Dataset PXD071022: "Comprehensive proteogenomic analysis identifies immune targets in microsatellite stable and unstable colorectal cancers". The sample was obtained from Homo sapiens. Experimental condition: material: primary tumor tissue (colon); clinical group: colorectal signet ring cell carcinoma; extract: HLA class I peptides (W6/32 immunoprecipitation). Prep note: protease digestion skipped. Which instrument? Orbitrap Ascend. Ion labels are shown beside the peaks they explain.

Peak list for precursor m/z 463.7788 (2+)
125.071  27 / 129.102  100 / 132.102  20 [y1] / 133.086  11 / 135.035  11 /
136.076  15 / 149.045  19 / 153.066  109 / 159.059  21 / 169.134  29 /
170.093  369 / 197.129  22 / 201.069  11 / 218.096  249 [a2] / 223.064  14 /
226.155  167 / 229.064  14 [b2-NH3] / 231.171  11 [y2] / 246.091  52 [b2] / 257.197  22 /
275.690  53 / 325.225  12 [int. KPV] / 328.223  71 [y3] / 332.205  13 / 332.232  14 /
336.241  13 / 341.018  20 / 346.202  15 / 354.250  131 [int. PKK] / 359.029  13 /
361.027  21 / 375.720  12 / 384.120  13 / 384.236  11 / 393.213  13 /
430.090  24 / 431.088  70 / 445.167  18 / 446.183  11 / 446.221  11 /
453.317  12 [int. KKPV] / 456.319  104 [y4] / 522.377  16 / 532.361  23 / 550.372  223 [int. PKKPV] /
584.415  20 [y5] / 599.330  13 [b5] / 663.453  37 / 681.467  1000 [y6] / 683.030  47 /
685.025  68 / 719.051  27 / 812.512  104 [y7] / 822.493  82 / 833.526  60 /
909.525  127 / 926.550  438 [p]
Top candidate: NMPKKPVL [99%]
Modifications: none | Elemental formula: C42H75N11O10S | Monoisotopic mass: 925.5419 Da | Error: +1.2 ppm | Matched intensity: 58% | Protein's organism: Homo sapiens | Observed mass: 925.543 Da | Residues whose order the peaks leave open: none